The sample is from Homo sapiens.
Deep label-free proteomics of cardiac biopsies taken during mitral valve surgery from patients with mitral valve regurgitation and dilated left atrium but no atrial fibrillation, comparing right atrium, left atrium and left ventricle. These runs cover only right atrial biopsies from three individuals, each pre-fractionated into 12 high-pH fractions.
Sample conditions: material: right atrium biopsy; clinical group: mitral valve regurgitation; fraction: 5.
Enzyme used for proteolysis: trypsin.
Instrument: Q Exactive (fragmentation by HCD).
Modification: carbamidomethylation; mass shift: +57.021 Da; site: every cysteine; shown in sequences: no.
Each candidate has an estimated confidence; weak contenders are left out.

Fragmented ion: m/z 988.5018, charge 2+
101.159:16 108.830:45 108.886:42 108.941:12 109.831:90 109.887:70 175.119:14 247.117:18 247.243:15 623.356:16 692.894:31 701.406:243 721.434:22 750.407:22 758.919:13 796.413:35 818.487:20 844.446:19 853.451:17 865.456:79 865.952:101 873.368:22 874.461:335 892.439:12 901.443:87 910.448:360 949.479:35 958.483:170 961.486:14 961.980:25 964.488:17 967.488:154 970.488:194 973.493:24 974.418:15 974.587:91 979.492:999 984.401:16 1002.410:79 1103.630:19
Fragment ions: 979.492: prec-18^2 | 874.461: y17^2 | 701.406: y13^2 | 865.952: y17-17^2 | 974.587: y9 | 901.443: b18^2 | 865.456: y17-18^2 | 1002.410: b10 | 692.894: y13-17^2 | 721.434: y7 | 873.368: b9 | 750.407: y14-17^2 | 1103.630: y10 | 984.401: b10-18 | 974.418: a10 | 175.119: y1 | 758.919: y14^2 | 892.439: b18-18^2
Likeliest peptide: [Acetyl]-ADGSSDAAREPRPAPAPIR
Certainty: fairly high
Modifications: acetylation on the N-terminus
Molecular formula: C82H134N28O29
Precursor mass error: +1.0 ppm
Explained intensity: 61%
Bond coverage: 7 of 18
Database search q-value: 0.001
From protein: Troponin I, cardiac muscle (TNNI3, P19429)
Neutral mass: 1974.989 Da
Residues the ladder does not order: A1-D2, G3-S5, A7-R9, P11-R12, P13-I18